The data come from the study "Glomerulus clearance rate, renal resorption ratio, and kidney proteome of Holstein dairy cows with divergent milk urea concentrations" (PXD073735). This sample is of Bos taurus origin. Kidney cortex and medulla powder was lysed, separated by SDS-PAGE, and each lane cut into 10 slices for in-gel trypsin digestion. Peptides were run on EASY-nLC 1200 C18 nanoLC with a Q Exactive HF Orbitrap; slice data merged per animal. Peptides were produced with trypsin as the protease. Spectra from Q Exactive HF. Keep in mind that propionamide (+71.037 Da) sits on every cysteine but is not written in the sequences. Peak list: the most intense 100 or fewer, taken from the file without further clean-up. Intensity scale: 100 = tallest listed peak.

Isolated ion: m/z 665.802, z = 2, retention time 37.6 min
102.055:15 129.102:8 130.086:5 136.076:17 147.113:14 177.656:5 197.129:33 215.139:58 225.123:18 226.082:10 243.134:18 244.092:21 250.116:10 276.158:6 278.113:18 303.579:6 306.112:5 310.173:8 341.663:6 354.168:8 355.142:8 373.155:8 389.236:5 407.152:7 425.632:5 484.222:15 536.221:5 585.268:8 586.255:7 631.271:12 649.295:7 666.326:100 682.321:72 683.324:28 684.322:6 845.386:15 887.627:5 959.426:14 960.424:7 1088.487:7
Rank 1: EIENYPTCYK, probability 99%
Elemental formula: C59H87N13O20S; Calculated mass: 1329.5911 Da; Bond coverage: 8 of 9; Protein: Gamma-soluble NSF attachment protein (NAPG, P81127); Residues: 186-195; Protein's organism: Bos taurus; Precursor neutral mass: 1329.589 Da; Order not fixed by the main ion series: E1-I2
Fragment assignments: 147.113 (y1); 310.173 (y2); 484.222 (y3); 585.268 (y4); 682.321 (y5); 341.663 (y5^2); 845.386 (y6); 959.426 (y7); 243.134 (b2); 129.102 (y1-H2O); 130.086 (y1-NH3); 536.221 (y8-NH3^2); 225.123 (b2-H2O); 354.168 (b3-H2O); 631.271 (b5-H2O); 102.055 (a1); 215.139 (a2); 226.082 (internal EN-H2O); 244.092 (internal EN); 250.116 (internal NY-CO); 278.113 (internal NY); 355.142 (internal PTC-H2O); 373.155 (internal PTC); 407.152 (internal ENY); 136.076 (Imm-Y); 683.324 (y5 isotope); 684.322 (y5 2nd isotope); 960.424 (y7 isotope)